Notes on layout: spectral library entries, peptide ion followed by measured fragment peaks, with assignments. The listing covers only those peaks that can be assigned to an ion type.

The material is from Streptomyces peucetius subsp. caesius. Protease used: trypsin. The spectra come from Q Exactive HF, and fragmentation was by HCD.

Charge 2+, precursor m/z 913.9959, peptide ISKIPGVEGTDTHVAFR
155.082; 49 "internal PG" | 173.129; 14 "a2" | 175.119; 71 "y1" | 198.123; 20 "internal SK-18" | 201.124; 22 "b2" | 216.135; 206 "internal SK" | 242.187; 32 "internal KI" | 254.150; 40 "internal PGV" | 286.142; 19 "internal GVE" | 311.208; 79 "b3-18"
329.219; 232 "b3" | 383.193; 24 "internal PGVE" | 393.226; 43 "y3" | 414.308; 58 "a4" | 424.292; 264 "b4-18" | 442.303; 445 "b4" | 492.297; 22 "y4" | 644.822; 20 "y12^2" | 684.334; 21 "y13-18^2" | 693.347; 174 "y13^2"
730.400; 165 "y6" | 749.887; 17 "y14^2" | 845.429; 35 "y7" | 946.483; 27 "y8" | 1003.498; 107 "y9" | 1132.541; 92 "y10" | 1231.613; 23 "y11" | 1367.686; 29 "y13-18" | 1368.669; 55 "y13-17" | 1385.683; 999 "y13"
Chance of being right: 99%

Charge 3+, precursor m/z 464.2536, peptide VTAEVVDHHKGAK
102.055; 188 "immonium E" | 110.072; 317 "immonium H" | 129.102; 644 "y1-18" | 130.087; 191 "y1-17" | 138.092; 228 "y3^2" | 145.097; 640 "internal TA-28" | 147.113; 275 "y1" | 155.082; 186 "internal TA-18" | 173.092; 831 "internal TA" | 173.129; 999 "a2"
183.113; 551 "b2-18" | 201.088; 833 "internal AE" | 201.123; 871 "b2" | 218.150; 117 "y2" | 229.118; 219 "internal EV" | 254.151; 147 "b3-18" | 266.162; 199 "internal HK" | 275.124; 165 "internal HH" | 275.172; 538 "y3" | 300.156; 396 "internal AEV"
302.135; 583 "internal TAE" | 339.196; 252 "y6^2" | 385.257; 174 "y4-18" | 401.207; 174 "b4" | 403.266; 305 "y4" | 437.236; 192 "y8-18^2" | 446.243; 163 "y8^2" | 486.772; 121 "y9-18^2" | 487.268; 149 "y9-17^2" | 495.778; 410 "y9^2"
540.327; 438 "y5" | 551.293; 292 "y10-18^2" | 560.295; 244 "y10^2" | 586.812; 149 "y11-18^2" | 595.818; 488 "y11^2" | 637.344; 141 "y12-18^2" | 637.837; 150 "y12-17^2" | 646.334; 326 "y12^2" | 677.388; 607 "y6" | 774.398; 114 "y7-18"
792.410; 459 "y7" | 891.485; 569 "y8" | 990.547; 302 "y9"
Chance of being right: 99%